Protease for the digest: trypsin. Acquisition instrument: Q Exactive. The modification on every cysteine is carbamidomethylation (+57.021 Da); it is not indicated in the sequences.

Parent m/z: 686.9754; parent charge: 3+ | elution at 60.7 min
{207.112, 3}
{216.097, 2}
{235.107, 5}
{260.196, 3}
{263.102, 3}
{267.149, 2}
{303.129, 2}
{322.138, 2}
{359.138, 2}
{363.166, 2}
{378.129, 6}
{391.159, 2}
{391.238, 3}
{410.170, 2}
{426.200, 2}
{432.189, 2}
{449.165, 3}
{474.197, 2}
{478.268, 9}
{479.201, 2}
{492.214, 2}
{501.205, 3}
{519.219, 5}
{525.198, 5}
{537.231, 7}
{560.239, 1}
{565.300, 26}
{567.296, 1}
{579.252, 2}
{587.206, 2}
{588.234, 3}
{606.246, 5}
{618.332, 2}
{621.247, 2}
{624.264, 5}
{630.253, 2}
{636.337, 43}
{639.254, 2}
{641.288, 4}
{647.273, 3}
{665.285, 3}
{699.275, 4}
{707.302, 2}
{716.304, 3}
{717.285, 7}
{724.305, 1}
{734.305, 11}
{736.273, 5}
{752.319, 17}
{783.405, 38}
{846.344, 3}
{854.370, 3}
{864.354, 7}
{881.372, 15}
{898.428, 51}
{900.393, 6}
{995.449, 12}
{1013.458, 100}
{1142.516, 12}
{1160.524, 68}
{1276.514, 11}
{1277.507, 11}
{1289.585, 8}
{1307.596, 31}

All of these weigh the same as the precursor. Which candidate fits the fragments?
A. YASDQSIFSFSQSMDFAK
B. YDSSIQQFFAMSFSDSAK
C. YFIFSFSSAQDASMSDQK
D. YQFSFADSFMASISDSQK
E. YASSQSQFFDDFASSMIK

E fits best. Counting the matched b and y ions gives 2 for A, 0 for B, 1 for C, 0 for D and 16 for E.

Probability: 99%
Peak annotations: 207.112: a2, 216.097: int SQ, 235.107: b2, 260.196: y2, 263.102: int FD, 303.129: int SSQ, 322.138: b3, 363.166: int SQF, 378.129: int FDD, 391.159: b4-H2O, 391.238: y3, 410.170: int FFD, 449.165: int DDFA, 478.268: y4, 519.219: b5-H2O, 525.198: int FFDD, 537.231: b5, 565.300: y5, 606.246: b6-H2O, 618.332: y6-H2O, 624.264: b6, 636.337: y6, 734.305: b7-H2O, 752.319: b7, 783.405: y7, 881.372: b8-H2O, 898.428: y8, 995.449: y9-H2O, 1013.458: y9, 1142.516: y10-H2O, 1160.524: y10, 1276.514: b11, 1277.507: b11 13C, 1289.585: y11-H2O, 1307.596: y11